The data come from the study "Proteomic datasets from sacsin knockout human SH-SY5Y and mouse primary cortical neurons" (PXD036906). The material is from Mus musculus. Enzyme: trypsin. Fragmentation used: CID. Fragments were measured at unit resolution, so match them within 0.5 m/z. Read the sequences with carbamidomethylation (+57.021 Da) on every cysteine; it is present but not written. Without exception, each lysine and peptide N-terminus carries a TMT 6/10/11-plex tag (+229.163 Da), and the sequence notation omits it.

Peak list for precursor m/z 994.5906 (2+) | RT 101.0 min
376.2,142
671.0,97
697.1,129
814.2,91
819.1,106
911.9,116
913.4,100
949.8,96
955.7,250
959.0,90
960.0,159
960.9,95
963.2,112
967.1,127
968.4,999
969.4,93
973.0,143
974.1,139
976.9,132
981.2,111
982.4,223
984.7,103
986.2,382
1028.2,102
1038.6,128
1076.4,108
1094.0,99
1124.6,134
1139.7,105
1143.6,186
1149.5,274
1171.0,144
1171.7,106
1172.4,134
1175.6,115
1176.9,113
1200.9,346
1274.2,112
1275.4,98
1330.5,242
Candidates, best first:
1. TINILQYVTPTAVGIR | 0.90
PTMs: only the fixed ones
Chemical formula: C88[13C]4H155N22[15N]O25
Calculated monoisotopic mass: 1987.1669 Da
Precursor mass error: -0.1 ppm
Matched intensity: 3%
Backbone bonds with an ion: 2 of 15
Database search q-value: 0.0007
Organism: Mus musculus
Measured neutral mass: 1987.167 Da
Order not shown by the fragments: T1-Q6, V8-R16
Peak assignments:
- y9, 913.4
- y10, 1076.4